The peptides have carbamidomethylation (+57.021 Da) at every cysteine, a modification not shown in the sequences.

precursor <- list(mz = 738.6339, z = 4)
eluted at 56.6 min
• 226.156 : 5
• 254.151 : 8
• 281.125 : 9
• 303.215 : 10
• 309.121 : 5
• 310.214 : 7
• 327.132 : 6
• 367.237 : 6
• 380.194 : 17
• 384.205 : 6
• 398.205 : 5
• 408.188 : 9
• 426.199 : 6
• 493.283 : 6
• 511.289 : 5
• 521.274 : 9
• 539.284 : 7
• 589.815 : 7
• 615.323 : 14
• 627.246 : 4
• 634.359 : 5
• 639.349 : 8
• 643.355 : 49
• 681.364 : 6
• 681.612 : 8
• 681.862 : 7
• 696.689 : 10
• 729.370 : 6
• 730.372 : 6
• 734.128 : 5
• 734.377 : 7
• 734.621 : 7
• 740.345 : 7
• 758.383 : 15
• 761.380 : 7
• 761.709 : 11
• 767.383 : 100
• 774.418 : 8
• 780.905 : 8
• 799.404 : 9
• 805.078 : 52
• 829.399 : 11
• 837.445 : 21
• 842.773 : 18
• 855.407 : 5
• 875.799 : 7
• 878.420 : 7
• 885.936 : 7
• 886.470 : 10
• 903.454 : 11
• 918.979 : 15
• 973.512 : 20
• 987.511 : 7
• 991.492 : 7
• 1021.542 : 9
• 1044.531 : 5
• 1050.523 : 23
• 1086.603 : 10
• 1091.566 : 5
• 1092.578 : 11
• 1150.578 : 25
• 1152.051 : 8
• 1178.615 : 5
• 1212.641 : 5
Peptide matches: no reliable match
Neutral mass: 2950.506 Da

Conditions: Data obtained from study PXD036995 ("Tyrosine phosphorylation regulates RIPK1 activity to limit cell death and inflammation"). Sampled organism(s): Homo sapiens. Recorded for this sample: strain: HEK293T; material: cells; genotype: overexpression of Flag-tagged human RIPK1; treatment: anti-Flag pull-down of Flag-RIPK1; extract: anti-Flag immunoprecipitate, in-gel tryptic digest. Digested with trypsin. Fragmentation: HCD; instrument: Orbitrap Fusion.